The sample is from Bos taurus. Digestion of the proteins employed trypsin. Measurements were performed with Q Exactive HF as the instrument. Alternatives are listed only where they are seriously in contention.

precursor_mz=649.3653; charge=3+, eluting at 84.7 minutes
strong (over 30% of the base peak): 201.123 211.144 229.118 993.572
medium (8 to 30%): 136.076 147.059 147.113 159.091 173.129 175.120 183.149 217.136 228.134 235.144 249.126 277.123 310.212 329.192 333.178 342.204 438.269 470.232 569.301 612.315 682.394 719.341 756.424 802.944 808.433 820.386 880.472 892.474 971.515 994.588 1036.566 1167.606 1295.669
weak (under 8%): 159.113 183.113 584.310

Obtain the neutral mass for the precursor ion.
Neutral mass = 3 × (m/z − 1.00728) = 1945.074 Da.

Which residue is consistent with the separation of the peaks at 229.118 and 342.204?
Subtraction gives 113.086, which matches the residue mass of leucine or isoleucine (L/I) (113.084).

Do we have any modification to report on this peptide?
Yes, it has propionamide on C8.

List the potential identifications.
DLLPLVQC(+71.04)PTLIVHGEK
Est. probability: 99%

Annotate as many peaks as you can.
147.113: y1 | 183.149: internal LP-CO | 201.123: a2 | 211.144: internal LP | 228.134: internal VQ | 229.118: b2 | 310.212: internal PLV | 333.178: y3 | 342.204: b3 | 438.269: internal PLVQ | 470.232: y4 | 569.301: y5 | 584.310: y10++ | 612.315: internal PLVQC(+71.04) | 682.394: y6 | 802.944: y14++ | 993.572: y9 | 1167.606: y10 | 1295.669: y11

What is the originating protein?
Biphenyl hydrolase like (BPHL, F1MFG7), residues 239 to 255.

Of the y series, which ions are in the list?
y1, y3, y4, y5, y6, y9, y10, y11 and y14.

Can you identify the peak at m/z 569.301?
At m/z 569.301 the ion is y5, which denotes the last 5 residues (VHGEK), charge 1+.